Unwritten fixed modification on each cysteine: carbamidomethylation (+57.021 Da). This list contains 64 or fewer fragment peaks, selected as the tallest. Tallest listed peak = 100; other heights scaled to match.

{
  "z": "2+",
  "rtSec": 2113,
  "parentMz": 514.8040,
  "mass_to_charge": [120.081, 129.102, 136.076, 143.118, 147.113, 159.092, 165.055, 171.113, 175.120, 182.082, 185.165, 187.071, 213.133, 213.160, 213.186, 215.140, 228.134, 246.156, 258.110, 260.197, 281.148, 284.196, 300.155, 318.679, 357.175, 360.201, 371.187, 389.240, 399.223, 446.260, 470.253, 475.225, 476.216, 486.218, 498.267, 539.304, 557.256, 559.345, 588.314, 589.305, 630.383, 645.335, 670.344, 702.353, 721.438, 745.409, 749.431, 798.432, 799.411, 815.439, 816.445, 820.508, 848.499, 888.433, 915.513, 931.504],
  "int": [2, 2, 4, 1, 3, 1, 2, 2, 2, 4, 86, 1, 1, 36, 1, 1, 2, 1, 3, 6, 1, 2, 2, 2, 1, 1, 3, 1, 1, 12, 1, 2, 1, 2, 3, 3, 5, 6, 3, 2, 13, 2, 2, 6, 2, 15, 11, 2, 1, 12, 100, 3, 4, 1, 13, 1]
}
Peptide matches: {"LVADAIGELK": "almost certain, 99%"}
Elemental formula: C46H81N11O15
Theoretical neutral mass: 1027.5914 Da
Mass error: +2.0 ppm
From protein: Malate dehydrogenase (F2P81_001675, A0A2U9AZG3)
Location: 314-323
Species: Scophthalmus maximus
Precursor neutral mass: 1027.593 Da
Peaks accounted for: {"y1-18": 129.10, "int VA-28": 143.12, "y1": 147.11, "int VA": 171.11, "a2": 185.17, "int AD": 187.07, "b2": 213.16, "int ADA": 258.11, "y2": 260.20, "b3": 284.20, "int DAI": 300.16, "int VADA": 357.18, "y3": 389.24, "b4": 399.22, "y4": 446.26, "y5": 559.35, "y6": 630.38, "y7": 745.41, "y8-18": 798.43, "y8": 816.45, "y9": 915.51}

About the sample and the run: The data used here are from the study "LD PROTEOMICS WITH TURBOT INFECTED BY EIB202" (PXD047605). The sample material stems from Scophthalmus maximus. Sample conditions: material: liver lipid droplets; time: 48 hours post-injection; treatment: PBS injection (control). Protease: trypsin. Spectra were acquired by HCD fragmentation; the instrument was Q Exactive HF.